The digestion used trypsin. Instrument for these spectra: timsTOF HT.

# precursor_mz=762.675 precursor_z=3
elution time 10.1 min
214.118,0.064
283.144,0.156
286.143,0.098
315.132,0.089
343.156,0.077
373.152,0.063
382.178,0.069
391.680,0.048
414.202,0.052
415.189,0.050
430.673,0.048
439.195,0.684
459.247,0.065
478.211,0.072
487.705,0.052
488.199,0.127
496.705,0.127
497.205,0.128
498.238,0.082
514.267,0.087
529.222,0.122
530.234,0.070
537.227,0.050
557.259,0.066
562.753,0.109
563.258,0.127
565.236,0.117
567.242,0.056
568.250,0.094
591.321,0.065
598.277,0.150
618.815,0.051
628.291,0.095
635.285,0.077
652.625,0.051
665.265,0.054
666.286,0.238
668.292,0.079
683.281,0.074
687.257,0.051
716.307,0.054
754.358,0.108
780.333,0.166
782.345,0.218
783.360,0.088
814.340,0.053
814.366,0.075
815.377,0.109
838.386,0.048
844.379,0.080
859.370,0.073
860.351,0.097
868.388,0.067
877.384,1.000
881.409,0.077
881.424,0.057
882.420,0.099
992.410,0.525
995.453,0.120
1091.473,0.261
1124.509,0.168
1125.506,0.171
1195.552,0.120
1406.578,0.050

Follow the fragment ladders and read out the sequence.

The precursor ion (m/z 762.675, charge 3+) has a neutral mass of 2285.003 Da.

Beginning at water plus a proton (19.018), read the y ions from the C-terminus:
y ion 478.211: +459.193 = residues left unassigned
y ion 565.236: +87.025 = S
y ion 666.286: +101.050 = T
y ion 780.333: +114.047 = N
y ion 877.384: +97.051 = P
y ion 992.410: +115.026 = D
y ion 1091.473: +99.063 = V
MH+ - last y ion: 1194.54 = residues left unassigned

b-ion series, N-terminus onward, starting at 1.007 (a proton):
b ion 382.178: +381.171 = residues left unassigned
b ion 568.250: +186.072 = W
b ion 683.281: +115.031 = D
b ion 782.345: +99.064 = V
b ion 881.424: +99.079 = V
b ion 995.453: +114.029 = N
b ion 1124.509: +129.056 = E
b ion 1195.552: +71.043 = A

Sequence with mass gaps: [381.171]WDVVNEAVDPNTS[459.193].

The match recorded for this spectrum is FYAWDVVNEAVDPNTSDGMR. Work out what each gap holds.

381.171 = FYA (calculated 381.169)
459.193 = DGMR (calculated 459.190)
Whole peptide: calculated 2285.006 Da, measured 2285.003.

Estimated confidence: 99%
Assigned peaks:
214.12 → VN internal
283.14 → a2
315.13 → NEA internal
373.15 → AWD internal
382.18 → b3
430.67 → y8-NH3(2+)
439.20 → y8(2+)
478.21 → y4
487.71 → y9-H2O(2+)
488.20 → y9-NH3(2+)
496.71 → y9(2+)
497.21 → y9(2+) 13C
537.23 → y10-H2O(2+)
565.24 → y5
568.25 → b4
665.27 → b5-H2O
666.29 → y6
683.28 → b5
754.36 → a6
780.33 → y7
782.35 → b6
859.37 → y8-H2O
860.35 → y8-NH3
877.38 → y8
881.42 → b7
992.41 → y9
995.45 → b8
1091.47 → y10
1124.51 → b9
1125.51 → b9 13C
1195.55 → b10